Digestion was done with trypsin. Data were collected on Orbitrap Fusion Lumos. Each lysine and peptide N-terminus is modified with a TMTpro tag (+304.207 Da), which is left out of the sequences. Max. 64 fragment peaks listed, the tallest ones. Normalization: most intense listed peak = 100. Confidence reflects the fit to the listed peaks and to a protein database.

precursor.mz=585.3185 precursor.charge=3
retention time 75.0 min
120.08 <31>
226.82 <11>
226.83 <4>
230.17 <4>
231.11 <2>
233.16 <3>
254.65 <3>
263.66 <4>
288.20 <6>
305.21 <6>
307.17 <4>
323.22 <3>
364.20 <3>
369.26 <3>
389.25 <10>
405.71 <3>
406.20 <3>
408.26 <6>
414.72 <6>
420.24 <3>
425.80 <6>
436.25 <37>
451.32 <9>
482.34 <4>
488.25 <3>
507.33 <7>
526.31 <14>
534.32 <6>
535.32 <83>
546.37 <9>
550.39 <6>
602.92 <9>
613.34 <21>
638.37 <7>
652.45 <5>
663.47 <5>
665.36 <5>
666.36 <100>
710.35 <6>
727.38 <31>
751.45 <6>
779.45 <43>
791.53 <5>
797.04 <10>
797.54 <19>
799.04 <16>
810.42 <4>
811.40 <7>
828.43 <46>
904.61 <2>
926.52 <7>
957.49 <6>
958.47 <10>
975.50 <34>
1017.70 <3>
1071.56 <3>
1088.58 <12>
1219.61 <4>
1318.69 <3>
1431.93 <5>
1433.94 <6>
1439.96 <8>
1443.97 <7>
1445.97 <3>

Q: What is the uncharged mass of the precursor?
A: Using (m/z − 1.00728) × 3, the mass is 1752.934 Da.

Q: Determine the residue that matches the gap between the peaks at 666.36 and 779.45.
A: The gap comes to 113.09. The residue that fits is leucine or isoleucine (L/I), residue mass 113.08.

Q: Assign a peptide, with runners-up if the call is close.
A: MVMLFTNSHTIR
Confidence in the match: 99%

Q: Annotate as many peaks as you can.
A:
b3: 666.36
b2: 535.32
y7: 828.43
b4: 779.45
b1: 436.25
y8: 975.50
y6: 727.38
imm(F): 120.08
y5: 613.34
y4: 526.31
y9: 1088.58
y3: 389.25
y8-17: 958.47
y7-17: 811.40
a3: 638.37
a2: 507.33
b5: 926.52
y8-18: 957.49
a4: 751.45
y6-17: 710.35
a1: 408.26
tag ion: 305.21
y2: 288.20
y7(2+): 414.72
y5(2+): 307.17
y10: 1219.61
y4(2+): 263.66
y7-18: 810.42
y7-17(2+): 406.20
y7-18(2+): 405.71
y9-17: 1071.56
y8(2+): 488.25
y11: 1318.69
y4-18(2+): 254.65
y6(2+): 364.20
Further peaks fit a co-eluting peptide: KLLQLVK (3+), giving y1 451.32, y2 550.39, y3 663.47, y4 791.53, y5 904.61, y6 1017.70